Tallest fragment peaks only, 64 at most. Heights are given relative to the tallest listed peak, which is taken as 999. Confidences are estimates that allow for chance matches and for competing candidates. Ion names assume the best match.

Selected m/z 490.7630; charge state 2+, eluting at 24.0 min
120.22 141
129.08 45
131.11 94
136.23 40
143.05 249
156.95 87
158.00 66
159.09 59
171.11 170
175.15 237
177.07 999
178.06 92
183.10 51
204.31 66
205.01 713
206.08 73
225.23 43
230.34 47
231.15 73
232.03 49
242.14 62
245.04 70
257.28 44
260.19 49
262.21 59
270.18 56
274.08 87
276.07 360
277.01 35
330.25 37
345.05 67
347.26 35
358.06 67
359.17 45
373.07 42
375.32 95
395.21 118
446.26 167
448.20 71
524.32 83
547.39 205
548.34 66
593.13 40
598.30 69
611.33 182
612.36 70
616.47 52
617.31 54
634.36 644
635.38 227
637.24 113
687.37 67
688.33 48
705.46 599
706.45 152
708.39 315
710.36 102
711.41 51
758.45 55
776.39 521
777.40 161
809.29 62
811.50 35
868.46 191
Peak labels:
| m/z | ion |
|---|---|
| 175.15 | y1 |
| 262.21 | y2 |
| 375.32 | y3 |
| 446.26 | y4 |
| 547.39 | y5 |
| 274.08 | y5++ |
| 634.36 | y6 |
| 705.46 | y7 |
| 776.39 | y8 |
| 205.01 | b2 |
| 276.07 | b3 |
| 347.26 | b4 |
| 245.04 | y2-NH3 |
| 616.47 | y6-H2O |
| 617.31 | y6-NH3 |
| 687.37 | y7-H2O |
| 758.45 | y8-H2O |
| 177.07 | a2 |
| 120.22 | imm F |
| 548.34 | y5 13C |
| 635.38 | y6 13C |
| 706.45 | y7 13C |
| 777.40 | y8 13C |
Candidate sequences: {"GFAASTALSR": "secure, 99%"}
Theoretical neutral mass: 979.5087 Da
Bonds covered: 8 of 9
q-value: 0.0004

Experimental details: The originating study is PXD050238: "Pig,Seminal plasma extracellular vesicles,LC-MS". The sample was obtained from Sus scrofa domesticus. Sample conditions: strain: Yorkshire; material: seminal plasma extracellular vesicles; extract: ultracentrifugation-isolated vesicles, urea lysis, FASP trypsin digest. Proteins were cut into peptides with trypsin. Instrument and fragmentation method: Orbitrap Fusion, HCD. Fragment m/z values are accurate only to about 0.5.